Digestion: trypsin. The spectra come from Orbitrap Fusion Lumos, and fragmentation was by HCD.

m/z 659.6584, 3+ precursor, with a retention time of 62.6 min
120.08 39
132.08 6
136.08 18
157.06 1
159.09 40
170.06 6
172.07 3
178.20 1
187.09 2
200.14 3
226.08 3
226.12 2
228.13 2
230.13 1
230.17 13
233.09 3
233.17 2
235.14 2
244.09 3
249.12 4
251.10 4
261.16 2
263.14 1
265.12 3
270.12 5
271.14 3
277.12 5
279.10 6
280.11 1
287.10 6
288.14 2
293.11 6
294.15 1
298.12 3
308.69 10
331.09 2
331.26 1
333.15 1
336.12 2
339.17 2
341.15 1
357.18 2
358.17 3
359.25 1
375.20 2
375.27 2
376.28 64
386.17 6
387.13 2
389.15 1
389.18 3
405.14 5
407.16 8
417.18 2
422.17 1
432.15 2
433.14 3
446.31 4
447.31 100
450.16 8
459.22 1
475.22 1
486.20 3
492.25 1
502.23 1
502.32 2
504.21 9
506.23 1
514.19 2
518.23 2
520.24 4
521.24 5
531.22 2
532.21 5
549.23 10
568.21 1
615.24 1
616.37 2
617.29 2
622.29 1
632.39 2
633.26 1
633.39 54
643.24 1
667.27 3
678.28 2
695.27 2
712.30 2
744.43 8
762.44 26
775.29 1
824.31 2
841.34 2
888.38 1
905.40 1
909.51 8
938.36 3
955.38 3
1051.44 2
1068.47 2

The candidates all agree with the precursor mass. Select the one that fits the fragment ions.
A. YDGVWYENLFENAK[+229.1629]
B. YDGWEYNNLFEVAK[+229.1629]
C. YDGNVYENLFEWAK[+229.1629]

Result: C, YDGNVYENLFEWAK[+229.1629].

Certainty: 0.99
Identified fragments: [(120.08, "imm(F)"), (136.08, "imm(Y)"), (159.09, "imm(W)"), (172.07, "int(GN)"), (200.14, "int(NL-CO)"), (226.08, "int(EN-H2O)"), (228.13, "int(NL)"), (230.17, "cleaved tag"), (233.17, "int(LF-CO)"), (235.14, "int(VY-CO)"), (244.09, "int(EN)"), (249.12, "int(FE-CO)"), (251.10, "a2"), (261.16, "int(LF)"), (263.14, "int(VY)"), (265.12, "int(YE-CO)"), (271.14, "int(GNV)"), (277.12, "int(FE)"), (279.10, "b2"), (287.10, "int(DGN)"), (293.11, "int(YE)"), (308.69, "y3-NH3++"), (336.12, "b3"), (339.17, "int(ENL-H2O)"), (357.18, "int(ENL)"), (359.25, "y1-NH3"), (375.20, "int(NLF)"), (376.28, "y1"), (386.17, "int(DGNV)"), (389.15, "int(YEN-H2O)"), (407.16, "int(YEN)"), (422.17, "a4"), (432.15, "b4-H2O"), (433.14, "b4-NH3"), (447.31, "y2"), (450.16, "b4"), (506.23, "int(NVYE)"), (520.24, "int(YENL)"), (521.24, "a5"), (531.22, "b5-H2O"), (532.21, "b5-NH3"), (549.23, "b5"), (616.37, "y3-NH3"), (633.39, "y3"), (695.27, "b6-NH3"), (712.30, "b6"), (744.43, "y4-H2O"), (762.44, "y4"), (824.31, "b7-NH3"), (841.34, "b7"), (909.51, "y5"), (938.36, "b8-NH3"), (955.38, "b8"), (1051.44, "b9-NH3"), (1068.47, "b9")]